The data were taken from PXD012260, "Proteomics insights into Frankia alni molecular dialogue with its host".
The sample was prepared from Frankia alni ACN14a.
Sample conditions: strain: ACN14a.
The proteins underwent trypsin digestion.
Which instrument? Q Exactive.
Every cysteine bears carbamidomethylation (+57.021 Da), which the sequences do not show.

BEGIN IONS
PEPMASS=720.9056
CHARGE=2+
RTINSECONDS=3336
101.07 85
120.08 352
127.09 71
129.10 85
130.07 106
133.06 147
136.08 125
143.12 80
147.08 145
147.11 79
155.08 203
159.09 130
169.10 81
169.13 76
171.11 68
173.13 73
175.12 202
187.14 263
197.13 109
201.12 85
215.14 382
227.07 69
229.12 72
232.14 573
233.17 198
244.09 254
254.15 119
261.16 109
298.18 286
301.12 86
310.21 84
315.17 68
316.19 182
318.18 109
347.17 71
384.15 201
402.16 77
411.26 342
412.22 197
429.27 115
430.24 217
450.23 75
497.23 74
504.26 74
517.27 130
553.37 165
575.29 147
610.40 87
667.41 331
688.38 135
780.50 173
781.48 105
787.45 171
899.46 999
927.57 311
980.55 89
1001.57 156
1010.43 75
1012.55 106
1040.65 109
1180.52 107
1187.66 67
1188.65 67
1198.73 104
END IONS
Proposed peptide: GPVWTIVLAGGGGTR (probable, 90%)
Mods: none; Calculated mass: 1439.7885 Da; Mass error: +5.7 ppm; Intensity explained: 15%; Backbone bonds with an ion: 8 of 14; Protein match: 2-C-methyl-D-erythritol 4-phosphate cytidylyltransferase (FRAAL6243, Q0RCF9); Protein positions: 25-39; Order not fixed by the main ion series: G1-P2, T5-I6, G10-T14
Peak annotations: 175.12 y1, 504.26 y6, 575.29 y7, 688.38 y8, 787.45 y9, 1001.57 y11, 1187.66 y12, 155.08 b2, 254.15 b3, 127.09 a2, 159.09 imm. W, 1188.65 y12 isotope